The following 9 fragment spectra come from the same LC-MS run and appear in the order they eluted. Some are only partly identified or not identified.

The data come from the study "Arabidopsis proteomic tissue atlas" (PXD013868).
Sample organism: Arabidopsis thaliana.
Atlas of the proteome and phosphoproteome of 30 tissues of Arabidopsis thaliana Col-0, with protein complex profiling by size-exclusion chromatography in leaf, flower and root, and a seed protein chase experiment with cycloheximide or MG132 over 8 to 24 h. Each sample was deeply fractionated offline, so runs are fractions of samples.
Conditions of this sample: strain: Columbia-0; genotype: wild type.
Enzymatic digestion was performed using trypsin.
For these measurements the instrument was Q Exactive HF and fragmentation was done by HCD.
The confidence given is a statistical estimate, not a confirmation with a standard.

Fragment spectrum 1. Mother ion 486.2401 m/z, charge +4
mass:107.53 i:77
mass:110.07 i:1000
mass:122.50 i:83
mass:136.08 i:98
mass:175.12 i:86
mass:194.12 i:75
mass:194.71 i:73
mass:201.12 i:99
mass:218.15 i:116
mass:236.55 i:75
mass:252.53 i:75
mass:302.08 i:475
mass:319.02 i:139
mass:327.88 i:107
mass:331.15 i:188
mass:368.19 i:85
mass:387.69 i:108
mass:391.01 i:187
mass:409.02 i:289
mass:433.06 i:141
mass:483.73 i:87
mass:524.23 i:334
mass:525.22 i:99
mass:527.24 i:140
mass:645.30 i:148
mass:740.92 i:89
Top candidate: HASPMHLISPSHGGNGGGAR selected as M+2, 90%
Modified residues: none
Peak labels:
mass:107.53 i:77 id:?
mass:110.07 i:1000 id:immonium H
mass:122.50 i:83 id:?
mass:136.08 i:98 id:?
mass:175.12 i:86 id:y1+
mass:194.12 i:75 id:?
mass:194.71 i:73 id:?
mass:201.12 i:99 id:internal IS
mass:218.15 i:116 id:?
mass:236.55 i:75 id:?
mass:252.53 i:75 id:?
mass:302.08 i:475 id:?
mass:319.02 i:139 id:?
mass:327.88 i:107 id:?
mass:331.15 i:188 id:b6++
mass:368.19 i:85 id:?
mass:387.69 i:108 id:b7++
mass:391.01 i:187 id:?
mass:409.02 i:289 id:?
mass:433.06 i:141 id:?
mass:483.73 i:87 id:y11++
mass:524.23 i:334 id:b5+
mass:525.22 i:99 id:?
mass:527.24 i:140 id:y12++
mass:645.30 i:148 id:y8+
mass:740.92 i:89 id:?

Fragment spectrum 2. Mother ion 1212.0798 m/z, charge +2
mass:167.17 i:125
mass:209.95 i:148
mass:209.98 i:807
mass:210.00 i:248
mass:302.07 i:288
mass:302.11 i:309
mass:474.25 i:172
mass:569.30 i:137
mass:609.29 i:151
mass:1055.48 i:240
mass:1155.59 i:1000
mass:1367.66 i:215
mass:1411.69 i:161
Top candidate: AELESEPDAIPDPKPETEPETK selected as M+1, 60%; else anything else, 40%
Peak labels:
mass:167.17 i:125 id:?
mass:209.95 i:148 id:?
mass:209.98 i:807 id:?
mass:210.00 i:248 id:?
mass:302.07 i:288 id:?
mass:302.11 i:309 id:?
mass:474.25 i:172 id:y4+
mass:569.30 i:137 id:?
mass:609.29 i:151 id:internal PDAIPD
mass:1055.48 i:240 id:b10+
mass:1155.59 i:1000 id:y10+
mass:1367.66 i:215 id:y12+
mass:1411.69 i:161 id:?

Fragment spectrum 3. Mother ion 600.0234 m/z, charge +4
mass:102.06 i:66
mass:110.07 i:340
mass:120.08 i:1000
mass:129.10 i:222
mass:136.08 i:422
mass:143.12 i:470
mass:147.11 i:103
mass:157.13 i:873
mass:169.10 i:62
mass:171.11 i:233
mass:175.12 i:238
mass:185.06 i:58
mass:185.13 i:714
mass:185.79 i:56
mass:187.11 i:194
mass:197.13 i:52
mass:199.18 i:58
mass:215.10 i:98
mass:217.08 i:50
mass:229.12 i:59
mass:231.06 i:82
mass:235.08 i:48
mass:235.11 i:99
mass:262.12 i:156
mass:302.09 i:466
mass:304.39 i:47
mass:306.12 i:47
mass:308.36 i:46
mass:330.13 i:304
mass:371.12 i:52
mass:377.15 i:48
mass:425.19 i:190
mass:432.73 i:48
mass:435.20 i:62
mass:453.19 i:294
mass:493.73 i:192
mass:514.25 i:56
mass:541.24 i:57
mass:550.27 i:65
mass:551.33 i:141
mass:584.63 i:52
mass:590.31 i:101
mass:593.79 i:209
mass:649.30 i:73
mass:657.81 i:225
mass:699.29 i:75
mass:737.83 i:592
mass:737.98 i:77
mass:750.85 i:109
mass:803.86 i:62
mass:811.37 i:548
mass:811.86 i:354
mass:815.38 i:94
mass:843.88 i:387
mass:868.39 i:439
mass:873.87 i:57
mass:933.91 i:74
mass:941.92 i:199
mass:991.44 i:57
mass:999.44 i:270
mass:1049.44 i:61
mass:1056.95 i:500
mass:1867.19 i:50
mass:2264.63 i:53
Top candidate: LAVDDFNFC[Carbamidomethyl]QSIHREEMER selected as M+1, 99%
Modified residues: carbamidomethylation on C9
Peak labels:
mass:102.06 i:66 id:immonium E
mass:110.07 i:340 id:immonium H
mass:120.08 i:1000 id:immonium F
mass:129.10 i:222 id:?
mass:136.08 i:422 id:?
mass:143.12 i:470 id:internal AV-CO
mass:147.11 i:103 id:?
mass:157.13 i:873 id:a2+
mass:169.10 i:62 id:?
mass:171.11 i:233 id:internal AV
mass:175.12 i:238 id:y1+
mass:185.06 i:58 id:?
mass:185.13 i:714 id:b2+
mass:185.79 i:56 id:?
mass:187.11 i:194 id:internal VD-CO
mass:197.13 i:52 id:?
mass:199.18 i:58 id:?
mass:215.10 i:98 id:internal VD
mass:217.08 i:50 id:?
mass:229.12 i:59 id:?
mass:231.06 i:82 id:internal DD
mass:235.08 i:48 id:?
mass:235.11 i:99 id:?
mass:262.12 i:156 id:internal FN
mass:302.09 i:466 id:?
mass:304.39 i:47 id:?
mass:306.12 i:47 id:?
mass:308.36 i:46 id:?
mass:330.13 i:304 id:internal VDD
mass:371.12 i:52 id:?
mass:377.15 i:48 id:internal DFN
mass:425.19 i:190 id:y6++
mass:432.73 i:48 id:?
mass:435.20 i:62 id:y3+
mass:453.19 i:294 id:?
mass:493.73 i:192 id:y7++
mass:514.25 i:56 id:b5+
mass:541.24 i:57 id:y12+++
mass:550.27 i:65 id:y8++
mass:551.33 i:141 id:?
mass:584.63 i:52 id:?
mass:590.31 i:101 id:?
mass:593.79 i:209 id:y9++
mass:649.30 i:73 id:y10-NH3++
mass:657.81 i:225 id:y10++
mass:699.29 i:75 id:?
mass:737.83 i:592 id:y11++
mass:737.98 i:77 id:y17+++
mass:750.85 i:109 id:?
mass:803.86 i:62 id:?
mass:811.37 i:548 id:y12++
mass:811.86 i:354 id:?
mass:815.38 i:94 id:?
mass:843.88 i:387 id:b14-NH3++
mass:868.39 i:439 id:y13++
mass:873.87 i:57 id:?
mass:933.91 i:74 id:?
mass:941.92 i:199 id:y14++
mass:991.44 i:57 id:?
mass:999.44 i:270 id:y15++
mass:1049.44 i:61 id:?
mass:1056.95 i:500 id:y16++
mass:1867.19 i:50 id:?
mass:2264.63 i:53 id:?

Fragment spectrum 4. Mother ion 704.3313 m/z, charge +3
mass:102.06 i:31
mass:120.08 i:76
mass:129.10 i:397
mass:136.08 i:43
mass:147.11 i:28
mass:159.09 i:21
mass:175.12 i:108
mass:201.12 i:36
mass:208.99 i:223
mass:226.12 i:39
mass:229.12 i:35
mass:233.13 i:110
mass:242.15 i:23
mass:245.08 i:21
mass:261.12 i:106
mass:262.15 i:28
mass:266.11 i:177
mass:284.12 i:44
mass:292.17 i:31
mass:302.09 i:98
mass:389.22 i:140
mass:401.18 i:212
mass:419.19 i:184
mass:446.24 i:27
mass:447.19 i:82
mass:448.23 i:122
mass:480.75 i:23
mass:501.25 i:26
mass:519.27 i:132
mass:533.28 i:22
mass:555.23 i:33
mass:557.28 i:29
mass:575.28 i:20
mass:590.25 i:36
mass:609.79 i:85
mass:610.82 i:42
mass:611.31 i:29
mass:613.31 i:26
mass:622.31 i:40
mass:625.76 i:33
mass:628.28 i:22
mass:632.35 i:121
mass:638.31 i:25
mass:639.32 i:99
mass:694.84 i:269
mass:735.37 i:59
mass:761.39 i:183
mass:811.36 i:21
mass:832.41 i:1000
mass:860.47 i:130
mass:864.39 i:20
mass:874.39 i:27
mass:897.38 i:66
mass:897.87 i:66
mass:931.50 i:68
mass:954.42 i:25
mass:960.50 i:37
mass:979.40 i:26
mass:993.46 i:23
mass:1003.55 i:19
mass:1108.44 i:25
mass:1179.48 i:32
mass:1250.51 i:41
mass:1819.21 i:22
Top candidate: KSM[Oxidation]GLSDEDEAAVELAWSR selected as M+1, 99%
Modified residues: oxidation on M3
Peak labels:
mass:102.06 i:31 id:immonium E
mass:120.08 i:76 id:?
mass:129.10 i:397 id:?
mass:136.08 i:43 id:?
mass:147.11 i:28 id:?
mass:159.09 i:21 id:immonium W
mass:175.12 i:108 id:y1+
mass:201.12 i:36 id:?
mass:208.99 i:223 id:?
mass:226.12 i:39 id:?
mass:229.12 i:35 id:?
mass:233.13 i:110 id:?
mass:242.15 i:23 id:internal AAV
mass:245.08 i:21 id:?
mass:261.12 i:106 id:?
mass:262.15 i:28 id:y2+
mass:266.11 i:177 id:?
mass:284.12 i:44 id:?
mass:292.17 i:31 id:?
mass:302.09 i:98 id:?
mass:389.22 i:140 id:?
mass:401.18 i:212 id:?
mass:419.19 i:184 id:?
mass:446.24 i:27 id:?
mass:447.19 i:82 id:?
mass:448.23 i:122 id:y3+
mass:480.75 i:23 id:?
mass:501.25 i:26 id:y4-H2O+
mass:519.27 i:132 id:y4+
mass:533.28 i:22 id:b5+
mass:555.23 i:33 id:?
mass:557.28 i:29 id:?
mass:575.28 i:20 id:?
mass:590.25 i:36 id:b11++
mass:609.79 i:85 id:?
mass:610.82 i:42 id:?
mass:611.31 i:29 id:?
mass:613.31 i:26 id:?
mass:622.31 i:40 id:?
mass:625.76 i:33 id:b12++
mass:628.28 i:22 id:?
mass:632.35 i:121 id:y5+
mass:638.31 i:25 id:?
mass:639.32 i:99 id:?
mass:694.84 i:269 id:?
mass:735.37 i:59 id:?
mass:761.39 i:183 id:y6+
mass:811.36 i:21 id:?
mass:832.41 i:1000 id:?
mass:860.47 i:130 id:y7+
mass:864.39 i:20 id:?
mass:874.39 i:27 id:y16++
mass:897.38 i:66 id:?
mass:897.87 i:66 id:?
mass:931.50 i:68 id:y8+
mass:954.42 i:25 id:?
mass:960.50 i:37 id:?
mass:979.40 i:26 id:b9+
mass:993.46 i:23 id:?
mass:1003.55 i:19 id:?
mass:1108.44 i:25 id:b10+
mass:1179.48 i:32 id:b11+
mass:1250.51 i:41 id:b12+
mass:1819.21 i:22 id:?

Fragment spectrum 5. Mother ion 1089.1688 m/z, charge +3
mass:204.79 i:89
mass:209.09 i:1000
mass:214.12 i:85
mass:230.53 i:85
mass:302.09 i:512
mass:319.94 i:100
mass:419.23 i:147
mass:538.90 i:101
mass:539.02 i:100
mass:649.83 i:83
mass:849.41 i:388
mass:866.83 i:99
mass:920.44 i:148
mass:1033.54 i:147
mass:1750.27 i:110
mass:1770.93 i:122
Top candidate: MKEITGSGIFSVYEENDDSELASANSATNGK selected as M+1, 60%; else anything else, 40%
Peak labels:
mass:204.79 i:89 id:?
mass:209.09 i:1000 id:?
mass:214.12 i:85 id:?
mass:230.53 i:85 id:?
mass:302.09 i:512 id:?
mass:319.94 i:100 id:?
mass:419.23 i:147 id:y4+
mass:538.90 i:101 id:?
mass:539.02 i:100 id:?
mass:649.83 i:83 id:?
mass:849.41 i:388 id:y9+
mass:866.83 i:99 id:?
mass:920.44 i:148 id:y10+
mass:1033.54 i:147 id:y11+
mass:1750.27 i:110 id:?
mass:1770.93 i:122 id:?

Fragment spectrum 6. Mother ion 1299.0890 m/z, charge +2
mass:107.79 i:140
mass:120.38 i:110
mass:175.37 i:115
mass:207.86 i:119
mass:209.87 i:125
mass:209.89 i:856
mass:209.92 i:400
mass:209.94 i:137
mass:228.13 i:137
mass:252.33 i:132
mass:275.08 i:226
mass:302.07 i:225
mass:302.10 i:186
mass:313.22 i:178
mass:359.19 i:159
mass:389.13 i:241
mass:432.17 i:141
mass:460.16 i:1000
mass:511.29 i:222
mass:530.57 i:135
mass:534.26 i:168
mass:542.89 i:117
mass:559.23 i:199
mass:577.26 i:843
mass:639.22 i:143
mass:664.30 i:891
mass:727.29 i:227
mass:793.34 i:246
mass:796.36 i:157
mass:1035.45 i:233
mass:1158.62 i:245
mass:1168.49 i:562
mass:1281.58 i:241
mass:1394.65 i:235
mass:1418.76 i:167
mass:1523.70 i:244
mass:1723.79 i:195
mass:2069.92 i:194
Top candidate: C[Carbamidomethyl]NNAVNAESIELLNEEFDNC[Carbamidomethyl]IK selected as M+1, 98%
Modified residues: carbamidomethylation on C1 and carbamidomethylation on C20
Peak labels:
mass:107.79 i:140 id:?
mass:120.38 i:110 id:?
mass:175.37 i:115 id:?
mass:207.86 i:119 id:?
mass:209.87 i:125 id:?
mass:209.89 i:856 id:?
mass:209.92 i:400 id:?
mass:209.94 i:137 id:?
mass:228.13 i:137 id:?
mass:252.33 i:132 id:?
mass:275.08 i:226 id:b2+
mass:302.07 i:225 id:?
mass:302.10 i:186 id:?
mass:313.22 i:178 id:?
mass:359.19 i:159 id:?
mass:389.13 i:241 id:b3+
mass:432.17 i:141 id:?
mass:460.16 i:1000 id:b4+
mass:511.29 i:222 id:?
mass:530.57 i:135 id:?
mass:534.26 i:168 id:y4+
mass:542.89 i:117 id:?
mass:559.23 i:199 id:b5+
mass:577.26 i:843 id:?
mass:639.22 i:143 id:?
mass:664.30 i:891 id:?
mass:727.29 i:227 id:b7-NH3+
mass:793.34 i:246 id:?
mass:796.36 i:157 id:y6+
mass:1035.45 i:233 id:?
mass:1158.62 i:245 id:?
mass:1168.49 i:562 id:y9+
mass:1281.58 i:241 id:y10+
mass:1394.65 i:235 id:y11+
mass:1418.76 i:167 id:?
mass:1523.70 i:244 id:y12+
mass:1723.79 i:195 id:y14+
mass:2069.92 i:194 id:?

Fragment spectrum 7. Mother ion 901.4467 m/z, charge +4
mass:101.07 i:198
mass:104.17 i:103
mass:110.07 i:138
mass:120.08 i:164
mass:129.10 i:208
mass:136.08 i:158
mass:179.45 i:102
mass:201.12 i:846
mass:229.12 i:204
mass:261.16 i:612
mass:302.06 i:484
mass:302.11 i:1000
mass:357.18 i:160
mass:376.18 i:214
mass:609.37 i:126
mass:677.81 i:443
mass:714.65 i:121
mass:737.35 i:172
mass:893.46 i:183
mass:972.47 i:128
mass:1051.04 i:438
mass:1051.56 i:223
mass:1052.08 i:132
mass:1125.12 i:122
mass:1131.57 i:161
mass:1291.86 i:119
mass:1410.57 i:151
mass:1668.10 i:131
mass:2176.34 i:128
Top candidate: DLQC[Carbamidomethyl]ETDKLNHFYTFILRPDASYSVLVDNK selected as M+1, 60%; else anything else, 40%
Peak labels:
mass:101.07 i:198 id:immonium Q
mass:104.17 i:103 id:?
mass:110.07 i:138 id:immonium H
mass:120.08 i:164 id:immonium F
mass:129.10 i:208 id:y1-H2O+
mass:136.08 i:158 id:immonium Y
mass:179.45 i:102 id:?
mass:201.12 i:846 id:a2+
mass:229.12 i:204 id:b2+
mass:261.16 i:612 id:y2+
mass:302.06 i:484 id:?
mass:302.11 i:1000 id:?
mass:357.18 i:160 id:b3+
mass:376.18 i:214 id:y3+
mass:609.37 i:126 id:?
mass:677.81 i:443 id:b11++
mass:714.65 i:121 id:?
mass:737.35 i:172 id:?
mass:893.46 i:183 id:?
mass:972.47 i:128 id:b24+++
mass:1051.04 i:438 id:y18++
mass:1051.56 i:223 id:?
mass:1052.08 i:132 id:?
mass:1125.12 i:122 id:?
mass:1131.57 i:161 id:?
mass:1291.86 i:119 id:?
mass:1410.57 i:151 id:?
mass:1668.10 i:131 id:?
mass:2176.34 i:128 id:?

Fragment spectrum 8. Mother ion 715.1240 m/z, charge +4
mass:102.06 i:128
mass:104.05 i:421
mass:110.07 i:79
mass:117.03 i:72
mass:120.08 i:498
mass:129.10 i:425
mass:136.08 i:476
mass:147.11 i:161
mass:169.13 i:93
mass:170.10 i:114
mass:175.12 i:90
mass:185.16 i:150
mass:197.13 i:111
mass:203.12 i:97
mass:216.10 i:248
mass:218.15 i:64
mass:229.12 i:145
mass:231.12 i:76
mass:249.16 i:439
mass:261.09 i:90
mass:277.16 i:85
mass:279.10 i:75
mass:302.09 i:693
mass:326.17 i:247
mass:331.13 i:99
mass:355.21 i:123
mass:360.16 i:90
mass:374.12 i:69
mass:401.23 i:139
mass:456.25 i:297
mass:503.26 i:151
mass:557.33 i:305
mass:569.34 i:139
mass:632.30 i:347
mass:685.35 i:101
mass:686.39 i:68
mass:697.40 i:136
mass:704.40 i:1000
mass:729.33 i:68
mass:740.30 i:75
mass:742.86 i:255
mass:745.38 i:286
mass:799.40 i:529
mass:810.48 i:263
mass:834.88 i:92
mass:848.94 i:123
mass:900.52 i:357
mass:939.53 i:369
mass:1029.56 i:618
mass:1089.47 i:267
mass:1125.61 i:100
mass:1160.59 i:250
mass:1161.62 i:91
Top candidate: KLSEVFPVEMVIDEDSVEIQLTHAK selected as M+1, 99%
Modified residues: none
Peak labels:
mass:102.06 i:128 id:immonium E
mass:104.05 i:421 id:immonium M
mass:110.07 i:79 id:immonium H
mass:117.03 i:72 id:?
mass:120.08 i:498 id:immonium F
mass:129.10 i:425 id:y1-H2O+
mass:136.08 i:476 id:?
mass:147.11 i:161 id:y1+
mass:169.13 i:93 id:internal PV-CO
mass:170.10 i:114 id:?
mass:175.12 i:90 id:?
mass:185.16 i:150 id:?
mass:197.13 i:111 id:internal PV
mass:203.12 i:97 id:internal MV-CO
mass:216.10 i:248 id:?
mass:218.15 i:64 id:y2+
mass:229.12 i:145 id:internal EV
mass:231.12 i:76 id:internal MV
mass:249.16 i:439 id:?
mass:261.09 i:90 id:internal EM
mass:277.16 i:85 id:?
mass:279.10 i:75 id:?
mass:302.09 i:693 id:?
mass:326.17 i:247 id:internal PVE
mass:331.13 i:99 id:?
mass:355.21 i:123 id:y3+
mass:360.16 i:90 id:internal VEM
mass:374.12 i:69 id:?
mass:401.23 i:139 id:b7++
mass:456.25 i:297 id:y4+
mass:503.26 i:151 id:?
mass:557.33 i:305 id:b5+
mass:569.34 i:139 id:y5+
mass:632.30 i:347 id:?
mass:685.35 i:101 id:y12++
mass:686.39 i:68 id:b6-H2O+
mass:697.40 i:136 id:y6+
mass:704.40 i:1000 id:b6+
mass:729.33 i:68 id:?
mass:740.30 i:75 id:?
mass:742.86 i:255 id:y13++
mass:745.38 i:286 id:?
mass:799.40 i:529 id:y14++
mass:810.48 i:263 id:y7+
mass:834.88 i:92 id:?
mass:848.94 i:123 id:y15++
mass:900.52 i:357 id:b8+
mass:939.53 i:369 id:y8+
mass:1029.56 i:618 id:b9+
mass:1089.47 i:267 id:?
mass:1125.61 i:100 id:y10+
mass:1160.59 i:250 id:b10+
mass:1161.62 i:91 id:?

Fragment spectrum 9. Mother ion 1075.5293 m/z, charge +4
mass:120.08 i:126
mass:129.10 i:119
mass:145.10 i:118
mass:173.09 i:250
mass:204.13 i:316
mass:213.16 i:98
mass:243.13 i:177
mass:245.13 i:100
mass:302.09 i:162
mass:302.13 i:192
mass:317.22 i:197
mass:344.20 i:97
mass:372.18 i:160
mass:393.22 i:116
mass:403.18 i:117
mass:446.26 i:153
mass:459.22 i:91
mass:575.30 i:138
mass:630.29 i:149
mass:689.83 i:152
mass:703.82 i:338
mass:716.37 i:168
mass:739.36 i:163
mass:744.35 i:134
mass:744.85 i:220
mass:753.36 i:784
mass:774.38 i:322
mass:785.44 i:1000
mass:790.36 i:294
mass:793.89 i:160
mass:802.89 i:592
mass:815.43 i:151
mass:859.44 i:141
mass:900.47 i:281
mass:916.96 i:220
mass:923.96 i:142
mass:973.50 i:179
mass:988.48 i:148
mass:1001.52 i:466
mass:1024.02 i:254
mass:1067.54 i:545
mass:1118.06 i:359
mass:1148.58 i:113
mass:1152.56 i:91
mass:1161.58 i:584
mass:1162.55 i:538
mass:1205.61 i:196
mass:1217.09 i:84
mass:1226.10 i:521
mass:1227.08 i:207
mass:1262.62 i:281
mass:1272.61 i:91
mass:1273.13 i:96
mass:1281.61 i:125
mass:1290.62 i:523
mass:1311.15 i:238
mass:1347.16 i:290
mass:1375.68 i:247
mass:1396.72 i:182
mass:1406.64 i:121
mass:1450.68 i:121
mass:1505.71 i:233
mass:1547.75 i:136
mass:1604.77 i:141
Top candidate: TAETSSNVKEDPFVVLEESTSTLREPSTGGFTDPLEEIGK selected as M+2, 99%
Modified residues: none
Peak labels:
mass:120.08 i:126 id:immonium F
mass:129.10 i:119 id:y1-H2O+
mass:145.10 i:118 id:a2+
mass:173.09 i:250 id:b2+
mass:204.13 i:316 id:y2+
mass:213.16 i:98 id:internal VL
mass:243.13 i:177 id:internal LE
mass:245.13 i:100 id:internal PF
mass:302.09 i:162 id:?
mass:302.13 i:192 id:b3+
mass:317.22 i:197 id:y3+
mass:344.20 i:97 id:internal PFV
mass:372.18 i:160 id:internal LEE
mass:393.22 i:116 id:y7++
mass:403.18 i:117 id:b4+
mass:446.26 i:153 id:y4+
mass:459.22 i:91 id:?
mass:575.30 i:138 id:y5+
mass:630.29 i:149 id:b12++
mass:689.83 i:152 id:?
mass:703.82 i:338 id:b13++
mass:716.37 i:168 id:?
mass:739.36 i:163 id:?
mass:744.35 i:134 id:b14-H2O++
mass:744.85 i:220 id:b14-NH3++
mass:753.36 i:784 id:b14++
mass:774.38 i:322 id:y15++
mass:785.44 i:1000 id:y7+
mass:790.36 i:294 id:b8+
mass:793.89 i:160 id:b15-H2O++
mass:802.89 i:592 id:b15++
mass:815.43 i:151 id:?
mass:859.44 i:141 id:b16++
mass:900.47 i:281 id:y8+
mass:916.96 i:220 id:y17++
mass:923.96 i:142 id:b17++
mass:973.50 i:179 id:y18++
mass:988.48 i:148 id:b18++
mass:1001.52 i:466 id:y9+
mass:1024.02 i:254 id:y19++
mass:1067.54 i:545 id:y20++
mass:1118.06 i:359 id:y21++
mass:1148.58 i:113 id:y10+
mass:1152.56 i:91 id:y22-H2O++
mass:1161.58 i:584 id:y22++
mass:1162.55 i:538 id:?
mass:1205.61 i:196 id:y11+
mass:1217.09 i:84 id:y23-H2O++
mass:1226.10 i:521 id:y23++
mass:1227.08 i:207 id:?
mass:1262.62 i:281 id:y12+
mass:1272.61 i:91 id:?
mass:1273.13 i:96 id:?
mass:1281.61 i:125 id:y24-H2O++
mass:1290.62 i:523 id:y24++
mass:1311.15 i:238 id:b24++
mass:1347.16 i:290 id:y25++
mass:1375.68 i:247 id:b25++
mass:1396.72 i:182 id:?
mass:1406.64 i:121 id:b13+
mass:1450.68 i:121 id:?
mass:1505.71 i:233 id:b14+
mass:1547.75 i:136 id:y15+
mass:1604.77 i:141 id:b15+